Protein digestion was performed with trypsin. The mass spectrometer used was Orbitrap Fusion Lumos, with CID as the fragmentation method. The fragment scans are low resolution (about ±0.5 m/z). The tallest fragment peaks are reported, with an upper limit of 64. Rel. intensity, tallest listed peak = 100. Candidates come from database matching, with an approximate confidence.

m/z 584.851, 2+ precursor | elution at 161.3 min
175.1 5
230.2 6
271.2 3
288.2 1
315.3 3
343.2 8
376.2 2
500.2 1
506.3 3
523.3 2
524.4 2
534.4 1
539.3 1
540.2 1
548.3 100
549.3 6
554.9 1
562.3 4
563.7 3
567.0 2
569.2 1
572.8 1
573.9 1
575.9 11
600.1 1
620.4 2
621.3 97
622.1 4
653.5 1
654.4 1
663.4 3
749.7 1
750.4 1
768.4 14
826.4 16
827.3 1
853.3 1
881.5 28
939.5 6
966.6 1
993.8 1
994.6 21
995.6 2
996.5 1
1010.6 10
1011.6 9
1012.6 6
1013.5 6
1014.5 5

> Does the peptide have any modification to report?
Yes, record a TMT 6/10/11-plex tag on the N-terminus.

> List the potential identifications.
* (+229.16)-IYDFLIR (99%)

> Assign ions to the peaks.
y1 175.1; y2-NH3 271.2; y2 288.2; a1 315.3; b1 343.2; b2 506.3; y4 548.3; y4 isotope 549.3; prec-H2O++ 575.9; b3 621.3; y5 663.4; b4 768.4; y6 826.4; y6 isotope 827.3; b5 881.5; b6 994.6; b6 isotope 995.6

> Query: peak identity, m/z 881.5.
Identity of m/z 881.5: b5 - the first 5 residues (IYDFL), charge 1+.

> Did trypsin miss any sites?
None were missed.

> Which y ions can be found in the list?
y1, y2, y4, y5 and y6.